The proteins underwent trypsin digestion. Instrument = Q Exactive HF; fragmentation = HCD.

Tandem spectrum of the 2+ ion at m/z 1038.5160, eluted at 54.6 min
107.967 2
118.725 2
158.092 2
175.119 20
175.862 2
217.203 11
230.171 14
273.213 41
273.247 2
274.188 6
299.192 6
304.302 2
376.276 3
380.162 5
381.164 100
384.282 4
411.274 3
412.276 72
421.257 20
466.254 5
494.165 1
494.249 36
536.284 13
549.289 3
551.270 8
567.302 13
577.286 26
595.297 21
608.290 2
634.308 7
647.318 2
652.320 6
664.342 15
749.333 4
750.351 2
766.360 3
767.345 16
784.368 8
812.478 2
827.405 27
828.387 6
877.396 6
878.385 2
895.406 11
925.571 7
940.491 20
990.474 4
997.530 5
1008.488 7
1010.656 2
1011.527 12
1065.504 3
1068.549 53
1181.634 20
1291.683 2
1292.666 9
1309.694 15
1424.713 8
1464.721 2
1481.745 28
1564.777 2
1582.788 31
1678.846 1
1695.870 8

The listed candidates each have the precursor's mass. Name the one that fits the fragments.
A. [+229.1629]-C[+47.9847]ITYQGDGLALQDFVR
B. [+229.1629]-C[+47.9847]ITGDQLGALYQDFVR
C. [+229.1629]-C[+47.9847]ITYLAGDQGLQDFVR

Result: B, [+229.1629]-C[+47.9847]ITGDQLGALYQDFVR.

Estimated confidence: very likely, 90%
Matched peaks: b(1) (381.164) | y(9) (1068.549) | b(2) (494.249) | y(14) (1582.788) | y(13) (1481.745) | y(6) (827.405) | b(3)-H2O (577.286) | b(3) (595.297) | y(3) (421.257) | y(10) (1181.634) | y(1) (175.119) | y(7) (940.491) | b(5) (767.345) | y(11) (1309.694) | y(5) (664.342) | tag ion (230.171) | y(4) (536.284) | a(3) (567.302) | y(8) (1011.527) | b(6) (895.406) | y(11)-NH3 (1292.666) | y(12) (1424.713) | y(15) (1695.870) | b(4)-H2O (634.308) | b(7) (1008.488) | b(4) (652.320) | b(6)-H2O (877.396) | y(2) (274.188) | a(2) (466.254) | b(5)-H2O (749.333) | b(7)-H2O (990.474) | b(8) (1065.504) | b(6)-NH3 (878.385) | y(14)-H2O (1564.777) | y(13)-NH3 (1464.721) | y(5)-NH3 (647.318) | y(11)-H2O (1291.683) | y(1)-NH3 (158.092) | y(15)-NH3 (1678.846)